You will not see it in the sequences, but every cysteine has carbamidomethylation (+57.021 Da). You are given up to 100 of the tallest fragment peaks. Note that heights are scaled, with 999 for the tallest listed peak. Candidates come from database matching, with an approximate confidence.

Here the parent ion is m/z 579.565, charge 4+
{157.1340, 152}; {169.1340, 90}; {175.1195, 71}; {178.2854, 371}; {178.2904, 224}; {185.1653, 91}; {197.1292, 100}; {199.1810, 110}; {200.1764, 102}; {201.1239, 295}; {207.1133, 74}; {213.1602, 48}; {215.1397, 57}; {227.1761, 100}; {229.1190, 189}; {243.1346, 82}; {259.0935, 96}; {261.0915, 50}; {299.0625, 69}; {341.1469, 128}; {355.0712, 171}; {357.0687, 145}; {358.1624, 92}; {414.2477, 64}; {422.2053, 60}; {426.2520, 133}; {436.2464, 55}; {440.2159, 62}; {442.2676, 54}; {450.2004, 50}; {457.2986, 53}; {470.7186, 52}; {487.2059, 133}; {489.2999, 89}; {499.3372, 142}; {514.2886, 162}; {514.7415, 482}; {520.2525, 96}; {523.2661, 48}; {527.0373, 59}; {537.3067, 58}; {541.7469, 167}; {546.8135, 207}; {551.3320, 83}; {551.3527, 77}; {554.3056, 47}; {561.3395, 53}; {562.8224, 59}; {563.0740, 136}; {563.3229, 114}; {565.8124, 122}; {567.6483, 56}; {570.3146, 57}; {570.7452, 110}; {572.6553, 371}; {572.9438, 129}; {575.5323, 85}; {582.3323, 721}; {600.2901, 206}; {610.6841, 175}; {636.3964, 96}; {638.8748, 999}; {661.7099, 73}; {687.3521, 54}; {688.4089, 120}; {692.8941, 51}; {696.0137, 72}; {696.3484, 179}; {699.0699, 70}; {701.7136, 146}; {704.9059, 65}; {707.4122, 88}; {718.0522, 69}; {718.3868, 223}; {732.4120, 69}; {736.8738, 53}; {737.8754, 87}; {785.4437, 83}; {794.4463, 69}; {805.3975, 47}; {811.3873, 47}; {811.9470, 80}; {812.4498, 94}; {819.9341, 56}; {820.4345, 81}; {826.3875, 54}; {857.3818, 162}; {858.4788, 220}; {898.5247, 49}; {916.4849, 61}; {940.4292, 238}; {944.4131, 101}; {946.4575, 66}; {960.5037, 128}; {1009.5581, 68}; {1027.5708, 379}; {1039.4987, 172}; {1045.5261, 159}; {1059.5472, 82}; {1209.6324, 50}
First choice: none found

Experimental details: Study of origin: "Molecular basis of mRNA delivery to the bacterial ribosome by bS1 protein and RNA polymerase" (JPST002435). Sample origin: Escherichia coli. Sample details: fraction: peptide SEC fraction 7. Proteins were cut into peptides with trypsin. Fragment spectra were generated by HCD and measured on Orbitrap Fusion Lumos.